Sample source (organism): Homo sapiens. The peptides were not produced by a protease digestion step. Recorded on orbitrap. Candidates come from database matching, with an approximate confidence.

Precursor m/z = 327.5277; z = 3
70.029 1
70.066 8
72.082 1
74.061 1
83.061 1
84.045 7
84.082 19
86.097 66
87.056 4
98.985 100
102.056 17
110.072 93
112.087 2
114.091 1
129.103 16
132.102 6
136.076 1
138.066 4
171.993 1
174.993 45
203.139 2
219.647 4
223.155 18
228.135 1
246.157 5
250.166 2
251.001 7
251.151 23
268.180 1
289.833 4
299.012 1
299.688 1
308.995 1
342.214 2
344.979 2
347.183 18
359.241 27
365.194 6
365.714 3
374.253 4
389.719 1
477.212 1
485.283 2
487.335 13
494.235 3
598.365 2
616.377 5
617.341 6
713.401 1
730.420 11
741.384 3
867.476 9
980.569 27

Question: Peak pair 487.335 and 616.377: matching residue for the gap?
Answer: The spacing of 129.042 matches glutamate (E), whose residue mass is 129.043.

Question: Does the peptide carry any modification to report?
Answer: No modifications to list.

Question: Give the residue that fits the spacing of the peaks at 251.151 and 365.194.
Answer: That is a gap of 114.043, so it matches asparagine (N) (residue mass 114.043).

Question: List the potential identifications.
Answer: HLNEKRAL
Reliability: 0.99

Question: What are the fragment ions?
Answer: immonium H (110.072) | immonium L/I (86.097) | precursor (980.569) | y3 (359.241) | b2 (251.151) | immonium K-NH3 (84.082) | b3-H2O (347.183) | a2 (223.155) | immonium E (102.056) | y4 (487.335) | y6 (730.420) | immonium E-H2O (84.045) | y1 (132.102) | b3 (365.194) | y5 (616.377) | immonium N (87.056) | b4 (494.235) | y6^2+ (365.714) | internal EKRA (485.283) | immonium R-NH3 (112.087) | y2 (203.139) | y3-NH3 (342.214) | y5-H2O (598.365) | b4-NH3 (477.212) | y6-NH3 (713.401) | y1-H2O (114.091) | internal LN (228.135) | b6^2+ (389.719) | y5-H2O^2+ (299.688)